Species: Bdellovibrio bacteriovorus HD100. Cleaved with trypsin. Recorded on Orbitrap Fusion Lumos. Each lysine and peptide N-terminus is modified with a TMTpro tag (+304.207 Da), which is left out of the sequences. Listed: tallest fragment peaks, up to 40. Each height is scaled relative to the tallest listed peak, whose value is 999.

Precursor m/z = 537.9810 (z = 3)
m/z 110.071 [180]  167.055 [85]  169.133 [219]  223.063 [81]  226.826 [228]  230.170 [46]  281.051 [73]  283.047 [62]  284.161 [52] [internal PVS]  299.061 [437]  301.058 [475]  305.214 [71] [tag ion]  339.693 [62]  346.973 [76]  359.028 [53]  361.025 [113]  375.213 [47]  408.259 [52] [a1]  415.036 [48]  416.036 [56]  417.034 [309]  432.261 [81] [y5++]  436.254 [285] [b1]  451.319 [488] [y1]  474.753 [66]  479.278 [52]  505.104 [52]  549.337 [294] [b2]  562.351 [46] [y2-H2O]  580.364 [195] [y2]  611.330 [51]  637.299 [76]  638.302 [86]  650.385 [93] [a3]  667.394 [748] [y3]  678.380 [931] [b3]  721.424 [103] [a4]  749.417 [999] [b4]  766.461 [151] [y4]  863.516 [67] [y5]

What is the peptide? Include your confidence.
MIEAPVSEK
Estimated probability: 0.99
Alternative assignments: -

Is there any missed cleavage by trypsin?
There are none.

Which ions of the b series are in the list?
b1, b2, b3 and b4.

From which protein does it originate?
arsenite-transporting ATPase (Bd3763, Q6MH02), residues 235 to 243.

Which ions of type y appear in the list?
y1, y2, y3, y4 and y5.